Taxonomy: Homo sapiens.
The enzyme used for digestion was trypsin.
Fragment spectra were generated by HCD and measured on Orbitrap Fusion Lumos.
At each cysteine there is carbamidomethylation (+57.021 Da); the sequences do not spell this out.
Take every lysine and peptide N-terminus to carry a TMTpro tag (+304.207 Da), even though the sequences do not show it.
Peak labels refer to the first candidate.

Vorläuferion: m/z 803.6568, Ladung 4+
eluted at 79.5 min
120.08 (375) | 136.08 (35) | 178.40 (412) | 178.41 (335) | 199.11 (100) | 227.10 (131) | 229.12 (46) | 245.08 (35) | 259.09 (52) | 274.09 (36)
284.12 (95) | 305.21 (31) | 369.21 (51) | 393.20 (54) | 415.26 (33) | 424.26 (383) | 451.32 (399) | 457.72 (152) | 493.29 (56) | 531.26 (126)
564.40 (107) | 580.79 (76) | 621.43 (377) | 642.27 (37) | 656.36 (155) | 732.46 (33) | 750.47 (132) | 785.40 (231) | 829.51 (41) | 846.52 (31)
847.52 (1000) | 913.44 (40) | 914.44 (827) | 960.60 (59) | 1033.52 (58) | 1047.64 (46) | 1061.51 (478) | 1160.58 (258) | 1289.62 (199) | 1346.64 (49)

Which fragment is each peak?
- 451.32: y1 +K
- 564.40: y2 +L
- 621.43: y3 +G
- 750.47: y4 +E
- 847.52: y5 +P
- 424.26: y5^2+
- 960.60: y6 +L
- 1047.64: y7 +S
- 493.29: b2 +ST
- 656.36: b3 +Y
- 785.40: b4 +E
- 914.44: b5 +E
- 1061.51: b6 +F
- 1160.58: b7 +V
- 1289.62: b8 +E
- 1346.64: b9 +G
- 732.46: y4-H2O
- 829.51: y5-H2O
- 415.26: y5-H2O^2+
- 1033.52: a6
- 199.11: internal PE-CO
- 227.10: internal PE
- 229.12: internal VE
- 245.08: internal DE
- 259.09: internal EE
- 284.12: internal PEG
- 120.08: immonium F
- 136.08: immonium Y
- 305.21: cleaved tag

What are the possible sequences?
STYEEFVEGTGSLDEDTSLPEGLK (confidence 99%)

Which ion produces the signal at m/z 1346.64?
m/z 1346.64 is labelled b9, which refers to the first 9 residues (STYEEFVEG), charge 1+.

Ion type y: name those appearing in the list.
y1, y2, y3, y4, y5, y6 and y7.

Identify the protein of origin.
Mitochondrial inner membrane m-AAA protease component AFG3L2 (AFG3L2, Q9Y4W6), residues 754 to 777.